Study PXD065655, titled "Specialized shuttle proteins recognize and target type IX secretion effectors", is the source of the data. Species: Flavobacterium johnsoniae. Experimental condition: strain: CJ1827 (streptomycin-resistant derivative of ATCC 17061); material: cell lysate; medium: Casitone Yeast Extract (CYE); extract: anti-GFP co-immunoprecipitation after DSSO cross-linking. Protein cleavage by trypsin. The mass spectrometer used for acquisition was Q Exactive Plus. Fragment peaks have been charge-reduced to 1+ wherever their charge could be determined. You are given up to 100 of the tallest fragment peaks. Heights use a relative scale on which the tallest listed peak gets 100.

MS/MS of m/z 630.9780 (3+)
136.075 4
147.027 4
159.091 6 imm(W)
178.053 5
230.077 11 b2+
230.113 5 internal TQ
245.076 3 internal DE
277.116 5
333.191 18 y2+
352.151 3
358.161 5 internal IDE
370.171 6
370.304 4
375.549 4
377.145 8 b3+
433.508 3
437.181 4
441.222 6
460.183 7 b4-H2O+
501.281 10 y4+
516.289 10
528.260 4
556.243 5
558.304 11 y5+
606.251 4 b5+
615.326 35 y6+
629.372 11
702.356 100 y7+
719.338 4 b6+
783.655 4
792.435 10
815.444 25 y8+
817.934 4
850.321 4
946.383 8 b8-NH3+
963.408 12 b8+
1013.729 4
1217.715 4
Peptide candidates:
1. NDFTQIDELISGGPAWK	near certain, 99%
Modified residues: none | Monoisotopic mass: 1889.9159 Da | Intensity explained: 72% | Bonds covered: 11 of 16 | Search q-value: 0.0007 | Measured neutral mass: 1889.912 Da